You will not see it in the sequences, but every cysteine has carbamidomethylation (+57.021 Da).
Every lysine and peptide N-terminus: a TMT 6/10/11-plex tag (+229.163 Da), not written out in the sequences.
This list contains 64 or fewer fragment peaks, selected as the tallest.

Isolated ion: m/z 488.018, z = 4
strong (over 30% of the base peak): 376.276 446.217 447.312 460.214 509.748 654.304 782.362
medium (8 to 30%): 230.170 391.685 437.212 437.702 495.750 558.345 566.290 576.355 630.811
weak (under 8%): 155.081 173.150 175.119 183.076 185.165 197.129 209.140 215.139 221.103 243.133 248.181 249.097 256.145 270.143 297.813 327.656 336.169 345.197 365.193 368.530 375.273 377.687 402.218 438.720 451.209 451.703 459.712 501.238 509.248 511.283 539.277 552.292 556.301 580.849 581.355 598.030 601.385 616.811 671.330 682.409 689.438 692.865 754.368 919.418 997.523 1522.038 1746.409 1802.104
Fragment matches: 376.276 -> y_1; 447.312 -> y_2; 576.355 -> y_3; 689.438 -> y_4; 345.197 -> b_1; 402.218 -> b_2; 539.277 -> b_3; 270.143 -> b_3 2+; 654.304 -> b_4; 327.656 -> b_4 2+; 782.362 -> b_5; 391.685 -> b_5 2+; 919.418 -> b_6; 460.214 -> b_6 2+; 509.748 -> b_7 2+; 566.290 -> b_8 2+; 630.811 -> b_9 2+; 558.345 -> y_3-H2O; 451.209 -> b_6-H2O 2+; 451.703 -> b_6-NH3 2+; 501.238 -> b_7-NH3 2+; 511.283 -> a_3; 754.368 -> a_5; 215.139 -> internal-LE-CO; 243.133 -> internal-LE; 365.193 -> internal-QHV; 230.170 -> whole tag
Suggested sequence: DGHDQHVLELEAK
Posterior probability: 99%
Not ruled out: -
Formula: C79[13C]8H139N21[15N]2O27
Monoisotopic mass: 1948.0420 Da
Backbone bonds with an ion: 12 of 12
Protein match: CAP-Gly domain-containing linker protein 1 (CLIP1, P30622)
Residues: 397-409
Protein's organism: Homo sapiens
Observed mass: 1948.043 Da
Order not fixed by the main ion series: none

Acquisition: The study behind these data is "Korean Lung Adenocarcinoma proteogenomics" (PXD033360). Origin (species): Homo sapiens. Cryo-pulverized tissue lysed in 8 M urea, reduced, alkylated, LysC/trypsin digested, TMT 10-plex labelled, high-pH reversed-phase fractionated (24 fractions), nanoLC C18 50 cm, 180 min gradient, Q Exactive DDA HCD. Conditions of this sample: material: lung tissue; clinical group: never-smoker lung adenocarcinoma without EGFR or ALK alteration; extract: tryptic peptides, high-pH reversed-phase fraction, global proteome; fraction: 15. Protease: trypsin. How were the spectra acquired? On Q Exactive, using HCD.